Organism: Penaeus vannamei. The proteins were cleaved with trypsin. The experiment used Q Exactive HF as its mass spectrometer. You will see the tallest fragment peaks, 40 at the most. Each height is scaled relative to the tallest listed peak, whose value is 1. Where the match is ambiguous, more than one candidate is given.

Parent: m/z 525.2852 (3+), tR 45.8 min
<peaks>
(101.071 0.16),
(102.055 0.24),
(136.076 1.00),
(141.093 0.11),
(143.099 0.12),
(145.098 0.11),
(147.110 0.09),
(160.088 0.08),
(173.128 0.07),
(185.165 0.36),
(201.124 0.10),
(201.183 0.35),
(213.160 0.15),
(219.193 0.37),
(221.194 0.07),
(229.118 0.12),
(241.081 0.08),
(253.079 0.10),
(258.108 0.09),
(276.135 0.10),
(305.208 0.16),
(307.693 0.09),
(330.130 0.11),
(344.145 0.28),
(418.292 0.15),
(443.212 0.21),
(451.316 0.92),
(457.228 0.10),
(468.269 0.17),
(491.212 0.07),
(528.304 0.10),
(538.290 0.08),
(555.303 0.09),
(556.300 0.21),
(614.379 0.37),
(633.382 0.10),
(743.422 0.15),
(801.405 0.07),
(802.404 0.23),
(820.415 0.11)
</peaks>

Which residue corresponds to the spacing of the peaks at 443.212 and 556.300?
A gap of 113.088 fits leucine or isoleucine (L/I), residue mass 113.084.

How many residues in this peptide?
Residues: 10.

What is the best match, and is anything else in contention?
  LVDDLFQEYK(itraq8): 99%

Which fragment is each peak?
immonium Q 101.071
immonium E 102.055
immonium Y 136.076
a2 185.165
int. DL-CO 201.124
b2 213.160
int. DL 229.118
int. QE 258.108
int. FQ 276.135
y2++ 307.693
int. VDD 330.130
int. DDL 344.145
b4 443.212
y1 451.316
int. DDLF 491.212
a5 528.304
b5-H2O 538.290
b5 556.300
y2 614.379
y3 743.422

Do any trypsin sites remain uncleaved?
There are none.

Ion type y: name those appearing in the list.
y1, y2 and y3.

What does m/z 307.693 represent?
The peak at m/z 307.693 is the ion y2++, which here means the last 2 residues (YK), charge 2+.

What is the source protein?
Prophenoloxidase-1 (C7M84_021009, A0A3R7LRU7), residues 449 to 458; number of other genes with the same peptide: 3.